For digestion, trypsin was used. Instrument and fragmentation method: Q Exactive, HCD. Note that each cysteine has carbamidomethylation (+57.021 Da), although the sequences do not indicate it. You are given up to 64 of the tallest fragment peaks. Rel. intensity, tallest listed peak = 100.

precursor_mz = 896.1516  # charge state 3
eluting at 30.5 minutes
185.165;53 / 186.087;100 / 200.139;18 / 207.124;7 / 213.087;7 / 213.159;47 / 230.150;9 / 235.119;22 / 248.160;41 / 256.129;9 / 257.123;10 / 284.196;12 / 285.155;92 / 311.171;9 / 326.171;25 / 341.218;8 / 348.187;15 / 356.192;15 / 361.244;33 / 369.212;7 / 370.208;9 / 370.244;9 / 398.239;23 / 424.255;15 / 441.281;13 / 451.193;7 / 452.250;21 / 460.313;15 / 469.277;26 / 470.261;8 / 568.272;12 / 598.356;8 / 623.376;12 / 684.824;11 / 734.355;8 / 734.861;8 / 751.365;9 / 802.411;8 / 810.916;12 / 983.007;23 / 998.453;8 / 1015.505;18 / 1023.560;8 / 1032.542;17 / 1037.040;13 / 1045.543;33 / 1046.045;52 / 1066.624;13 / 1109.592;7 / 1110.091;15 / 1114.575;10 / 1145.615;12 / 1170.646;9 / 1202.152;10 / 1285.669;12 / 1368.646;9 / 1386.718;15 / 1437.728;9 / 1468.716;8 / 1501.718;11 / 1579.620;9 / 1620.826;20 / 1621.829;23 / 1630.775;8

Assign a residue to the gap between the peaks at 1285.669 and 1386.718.
The two peaks differ by 101.049; this matches threonine (T), residue mass 101.048.

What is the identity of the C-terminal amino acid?
Lysine, symbol K.

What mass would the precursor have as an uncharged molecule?
Mass (neutral) 2685.433 Da, computed as (m/z − 1.00728) × 3.

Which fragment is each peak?
internal-VL-CO at 185.165, b2 at 186.087, internal-AK at 200.139, internal-PH-CO at 207.124, internal-VL at 213.159, y2-H2O at 230.150, internal-PH at 235.119, y2 at 248.160, internal-PGT at 256.129, internal-VLA at 284.196, b3 at 285.155, internal-QVL at 341.218, y3 at 361.244, internal-PGTI at 369.212, a4 at 370.244, b4 at 398.239, a5 at 441.281, internal-PHTN(+0.98) at 451.193, b5-NH3 at 452.250, y4 at 460.313, b5 at 469.277, internal-PGTIT at 470.261, y5 at 623.376, y14-NH3(2+) at 802.411, y14(2+) at 810.916, b19(2+) at 983.007, b20(2+) at 1032.542, y19(2+) at 1045.543, y19(2+) iso1 at 1046.045, b11 at 1066.624, y20(2+) at 1109.592, y20(2+) iso1 at 1110.091, y10 at 1170.646, y11 at 1285.669, y12 at 1386.718, y14 at 1620.826, y14 iso1 at 1621.829

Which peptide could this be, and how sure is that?
GQVLAKPGTITPHTN(+0.98)FTAEVYVLTK 0.99

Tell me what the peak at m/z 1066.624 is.
m/z 1066.624 = b11; the first 11 residues (GQVLAKPGTIT), charge 1+.

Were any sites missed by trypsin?
None present.